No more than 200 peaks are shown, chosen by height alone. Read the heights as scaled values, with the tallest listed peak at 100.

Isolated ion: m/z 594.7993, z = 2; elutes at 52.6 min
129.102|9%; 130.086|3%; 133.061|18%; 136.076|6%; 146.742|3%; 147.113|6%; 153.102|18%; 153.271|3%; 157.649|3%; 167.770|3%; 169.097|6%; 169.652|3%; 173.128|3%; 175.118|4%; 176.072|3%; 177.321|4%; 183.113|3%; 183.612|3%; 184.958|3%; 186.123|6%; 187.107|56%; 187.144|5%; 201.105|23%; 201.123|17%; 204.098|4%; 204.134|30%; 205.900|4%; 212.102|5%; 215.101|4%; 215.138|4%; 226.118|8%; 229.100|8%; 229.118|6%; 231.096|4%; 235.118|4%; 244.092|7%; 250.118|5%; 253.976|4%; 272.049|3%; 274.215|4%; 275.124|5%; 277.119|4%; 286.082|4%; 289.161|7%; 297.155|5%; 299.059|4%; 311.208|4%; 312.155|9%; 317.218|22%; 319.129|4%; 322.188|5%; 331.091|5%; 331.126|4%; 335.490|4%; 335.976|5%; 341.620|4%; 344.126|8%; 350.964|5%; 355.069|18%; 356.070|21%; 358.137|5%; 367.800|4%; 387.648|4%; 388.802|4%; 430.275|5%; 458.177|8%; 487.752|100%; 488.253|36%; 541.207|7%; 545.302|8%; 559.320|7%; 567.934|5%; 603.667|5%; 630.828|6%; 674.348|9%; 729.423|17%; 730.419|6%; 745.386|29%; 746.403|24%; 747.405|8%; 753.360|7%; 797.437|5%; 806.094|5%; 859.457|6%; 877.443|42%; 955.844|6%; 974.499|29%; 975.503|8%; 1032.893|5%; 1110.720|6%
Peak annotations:
y1-18	129.102
y1-17	130.086
y1	147.113
y2-18	186.123
a2	187.107
y2	204.134
b2	215.101
b3	312.155
y3	317.218
int DNT	331.126
int PMD	344.126
y9^2+	487.752
y9^2+ iso1	488.253
y7	746.403
y7 iso1	747.405
y8	877.443
y9	974.499
y9 iso1	975.503
Match: DVPMDNTVLGK - 99%
Calculated monoisotopic mass: 1187.5856 Da
Mass error: -1.3 ppm
Bonds covered: 6 of 10
Source protein: Glutamate synthase [NADPH] large chain (THSYN_03205, A0A2K8U3T4)
Location: 127-137
Measured neutral mass: 1187.584 Da

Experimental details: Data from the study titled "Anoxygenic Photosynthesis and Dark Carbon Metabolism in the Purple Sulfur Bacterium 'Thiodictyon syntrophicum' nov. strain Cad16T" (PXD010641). Origin (species): Candidatus Thiodictyon syntrophicum str. Cad16. The sample: strain: Cad16T; genome: GCA_002813775.1; material: cells from in situ dialysis bag culture; medium: autotrophic Pfennig's medium II; setting: Lake Cadagno chemocline, in situ. Digestion enzyme: trypsin. The instrument was Q Exactive, and the fragmentation method was HCD.